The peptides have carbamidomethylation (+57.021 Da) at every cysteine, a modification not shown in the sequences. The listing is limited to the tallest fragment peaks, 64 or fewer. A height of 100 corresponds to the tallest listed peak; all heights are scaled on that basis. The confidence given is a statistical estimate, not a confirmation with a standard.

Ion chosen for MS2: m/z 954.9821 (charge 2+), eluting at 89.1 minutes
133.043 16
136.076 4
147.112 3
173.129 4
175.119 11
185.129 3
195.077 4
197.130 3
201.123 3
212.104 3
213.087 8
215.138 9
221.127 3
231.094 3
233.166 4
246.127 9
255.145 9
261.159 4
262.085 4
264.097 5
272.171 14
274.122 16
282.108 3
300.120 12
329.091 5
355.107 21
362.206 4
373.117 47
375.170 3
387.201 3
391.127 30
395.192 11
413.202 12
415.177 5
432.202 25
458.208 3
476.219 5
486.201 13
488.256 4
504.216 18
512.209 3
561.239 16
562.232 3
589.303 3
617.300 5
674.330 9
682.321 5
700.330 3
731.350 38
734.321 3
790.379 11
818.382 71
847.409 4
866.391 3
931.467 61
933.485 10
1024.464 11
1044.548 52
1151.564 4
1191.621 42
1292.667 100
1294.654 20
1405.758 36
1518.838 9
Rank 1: ETCLITFLISGIECPR
Confidence in the match: almost certain, 99%
Formula: C83H137N21O26S2
Calculated monoisotopic mass: 1907.9485 Da
Error: +0.6 ppm
Share of listed intensity explained: 81%
Backbone bonds with an ion: 14 of 15
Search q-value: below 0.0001
Source protein: Staphylococcal nuclease domain-containing protein 1 (DPMN_051193, A0A9D4CJC2)
Residues: 544-559
Measured neutral mass: 1907.950 Da
Marked peaks: {"y1 +R": 175.119, "y2 +P": 272.171, "y3 +C": 432.202, "y4 +E": 561.239, "y5 +I": 674.330, "y6 +G": 731.350, "y7 +S": 818.382, "y8 +I": 931.467, "y9 +L": 1044.548, "y10 +F": 1191.621, "y11 +T": 1292.667, "y12 +I": 1405.758, "y13 +L": 1518.838, "b2 +ET": 231.094, "b3 +C": 391.127, "b4 +L": 504.216, "b5 +I": 617.300, "y2-NH3": 255.145, "y3-NH3": 415.177, "b2-H2O": 213.087, "b3-H2O": 373.117, "b4-H2O": 486.201, "b6-H2O": 700.330, "b7-H2O": 847.409, "a4": 476.219, "a5": 589.303, "internal IS-CO": 173.129, "internal IT-H2O": 197.130, "internal IS": 201.123, "internal IT": 215.138, "internal FL-CO": 233.166, "internal CL-CO": 246.127, "internal FL": 261.159, "internal TC": 262.085, "internal CL": 274.122, "internal ITF": 362.206, "internal TCL": 375.170, "internal TCLI": 488.256, "immonium C(cam)": 133.043}

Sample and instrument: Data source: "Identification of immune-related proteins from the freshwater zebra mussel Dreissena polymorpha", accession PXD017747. Organism: Dreissena polymorpha. Proteolysis: trypsin. Measurements were performed with Q Exactive HF as the instrument.